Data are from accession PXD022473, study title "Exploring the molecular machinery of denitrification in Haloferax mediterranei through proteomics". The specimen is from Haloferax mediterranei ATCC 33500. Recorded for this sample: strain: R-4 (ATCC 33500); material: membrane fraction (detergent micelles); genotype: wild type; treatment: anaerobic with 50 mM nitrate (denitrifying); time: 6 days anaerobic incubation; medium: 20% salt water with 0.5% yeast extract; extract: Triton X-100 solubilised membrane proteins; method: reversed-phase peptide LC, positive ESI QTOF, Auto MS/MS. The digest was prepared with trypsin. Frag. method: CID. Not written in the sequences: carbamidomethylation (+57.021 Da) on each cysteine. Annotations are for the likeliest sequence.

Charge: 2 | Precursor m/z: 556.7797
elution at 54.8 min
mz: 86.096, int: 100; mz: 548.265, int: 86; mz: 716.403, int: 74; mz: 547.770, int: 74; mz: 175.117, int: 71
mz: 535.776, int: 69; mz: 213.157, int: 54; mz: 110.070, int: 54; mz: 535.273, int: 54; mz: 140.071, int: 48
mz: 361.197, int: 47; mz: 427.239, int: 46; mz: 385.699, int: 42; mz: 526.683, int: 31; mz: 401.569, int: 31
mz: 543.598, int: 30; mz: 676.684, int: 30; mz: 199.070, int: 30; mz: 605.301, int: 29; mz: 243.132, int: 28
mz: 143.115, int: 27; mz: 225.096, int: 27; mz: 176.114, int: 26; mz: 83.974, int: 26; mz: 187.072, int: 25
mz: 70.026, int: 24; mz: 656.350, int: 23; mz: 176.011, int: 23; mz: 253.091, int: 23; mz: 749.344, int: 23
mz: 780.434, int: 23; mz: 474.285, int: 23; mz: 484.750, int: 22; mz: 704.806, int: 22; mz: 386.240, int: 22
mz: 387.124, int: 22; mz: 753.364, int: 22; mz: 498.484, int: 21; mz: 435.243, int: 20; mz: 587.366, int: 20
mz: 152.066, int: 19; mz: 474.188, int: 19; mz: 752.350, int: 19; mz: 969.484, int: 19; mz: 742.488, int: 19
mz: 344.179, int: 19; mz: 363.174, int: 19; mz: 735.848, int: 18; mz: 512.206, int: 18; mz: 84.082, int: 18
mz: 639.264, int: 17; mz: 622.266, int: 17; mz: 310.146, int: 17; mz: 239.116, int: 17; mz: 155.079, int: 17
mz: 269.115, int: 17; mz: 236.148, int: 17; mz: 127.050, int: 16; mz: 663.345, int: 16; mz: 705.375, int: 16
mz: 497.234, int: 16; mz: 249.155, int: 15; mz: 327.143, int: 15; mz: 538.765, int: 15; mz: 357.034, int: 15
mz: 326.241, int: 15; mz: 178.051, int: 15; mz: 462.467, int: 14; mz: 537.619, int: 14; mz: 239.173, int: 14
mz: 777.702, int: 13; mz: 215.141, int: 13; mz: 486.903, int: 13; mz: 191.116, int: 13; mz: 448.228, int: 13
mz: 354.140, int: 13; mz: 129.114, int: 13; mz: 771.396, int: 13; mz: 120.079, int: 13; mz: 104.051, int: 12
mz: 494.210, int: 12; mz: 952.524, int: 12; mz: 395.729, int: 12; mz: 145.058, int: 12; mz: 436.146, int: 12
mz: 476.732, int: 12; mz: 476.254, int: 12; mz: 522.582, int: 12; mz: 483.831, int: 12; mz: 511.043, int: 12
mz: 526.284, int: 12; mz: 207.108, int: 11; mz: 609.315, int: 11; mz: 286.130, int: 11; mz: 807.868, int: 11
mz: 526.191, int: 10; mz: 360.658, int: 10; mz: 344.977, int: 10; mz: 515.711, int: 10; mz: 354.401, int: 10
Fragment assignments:
Imm-L/I	86.096
p-NH3++	548.265
y5	716.403
p-H2O++	547.770
y1	175.117
Imm-H	110.070
y2	361.197
y6++	427.239
y3	474.285
y7++	484.750
y4	587.366
b6	752.350
b5	639.264
Imm-R	129.114
b1	145.058
b4	526.191
Leading candidate: [Carbamyl]-TDHELIWR (confidence 0.85)
Mods: carbamylation on the N-terminus | Elemental formula: C49H73N15O15 | Theoretical neutral mass: 1111.5411 Da | Mass error: +3.4 ppm | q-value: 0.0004 | Protein match: 2-oxoglutarate synthase subunit KorA (porA, I3R4C1) | Observed mass: 1111.545 Da | Residues the ladder does not order: none